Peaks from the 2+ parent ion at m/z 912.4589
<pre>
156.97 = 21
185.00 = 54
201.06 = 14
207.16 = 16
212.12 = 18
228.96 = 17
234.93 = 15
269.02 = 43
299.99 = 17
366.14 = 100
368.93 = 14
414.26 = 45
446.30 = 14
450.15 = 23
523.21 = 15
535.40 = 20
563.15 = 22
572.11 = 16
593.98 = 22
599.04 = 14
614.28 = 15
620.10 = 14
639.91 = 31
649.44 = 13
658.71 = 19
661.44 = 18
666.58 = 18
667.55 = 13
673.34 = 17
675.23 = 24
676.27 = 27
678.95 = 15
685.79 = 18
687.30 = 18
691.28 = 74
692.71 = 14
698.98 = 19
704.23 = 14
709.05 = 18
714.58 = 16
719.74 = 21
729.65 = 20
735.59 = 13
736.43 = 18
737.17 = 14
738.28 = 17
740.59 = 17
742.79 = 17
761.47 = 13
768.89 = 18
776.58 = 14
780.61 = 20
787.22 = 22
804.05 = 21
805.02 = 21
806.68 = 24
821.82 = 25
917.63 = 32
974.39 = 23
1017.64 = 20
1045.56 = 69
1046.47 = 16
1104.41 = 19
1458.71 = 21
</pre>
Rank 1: ILQPHSQIGAPMANPSY
How sure: 0.99
Close rivals: -
PTMs: none
Elemental formula: C81H126N22O24S
Calculated monoisotopic mass: 1822.9036 Da
Error: -0.2 ppm
Share of listed intensity explained: 26%
Backbone bonds with an ion: 7 of 16
Order not fixed by the main ion series: I1-S6, Q7-I8, P11-N14
Ions assigned:
366.14	y3+
1045.56	b10+
269.02	y2+
917.63	b8+
676.27	b6+
821.82	b16++
974.39	b9+
1458.71	b14+
1046.47	b10+ 13C
523.21	b10++

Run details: The sample was prepared from Arabidopsis thaliana. The sample: material: inflorescence. Proteolysis was carried out with trypsin. Data were collected with HCD fragmentation on Orbitrap Fusion. The fragment scans are low resolution (about ±0.5 m/z).